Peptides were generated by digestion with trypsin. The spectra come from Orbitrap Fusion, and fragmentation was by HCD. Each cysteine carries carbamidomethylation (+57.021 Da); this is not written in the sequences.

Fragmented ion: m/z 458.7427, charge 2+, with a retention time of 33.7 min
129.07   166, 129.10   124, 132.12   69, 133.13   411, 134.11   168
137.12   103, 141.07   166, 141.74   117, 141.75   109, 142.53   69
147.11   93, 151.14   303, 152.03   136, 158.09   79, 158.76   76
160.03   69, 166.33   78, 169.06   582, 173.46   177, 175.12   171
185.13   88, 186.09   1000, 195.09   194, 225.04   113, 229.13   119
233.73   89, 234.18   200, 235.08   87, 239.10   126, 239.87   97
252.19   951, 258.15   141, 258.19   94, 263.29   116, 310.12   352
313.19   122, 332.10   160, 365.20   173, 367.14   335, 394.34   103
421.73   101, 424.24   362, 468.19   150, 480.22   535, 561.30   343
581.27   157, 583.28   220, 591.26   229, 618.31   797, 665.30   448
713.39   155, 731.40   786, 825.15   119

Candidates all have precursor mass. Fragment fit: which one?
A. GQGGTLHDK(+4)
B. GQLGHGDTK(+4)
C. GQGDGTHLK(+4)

B, that is, GQLGHGDTK(+4). The number of matched b and y ions is 3 for A, 8 for B and 3 for C.

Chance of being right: 0.99
Assigned peaks: {"y1-H2O": 133.13, "y1-NH3": 134.11, "y1": 151.14, "a2": 158.09, "b2-NH3": 169.06, "b2": 186.09, "int. GH": 195.09, "y2-H2O": 234.18, "y2": 252.19, "int. HGD": 310.12, "int. LGHG": 365.20, "int. GHGD": 367.14, "y8-NH3²⁺": 421.73, "y4": 424.24, "y5": 561.30, "y6": 618.31, "b7": 665.30, "y7-H2O": 713.39, "y7": 731.40}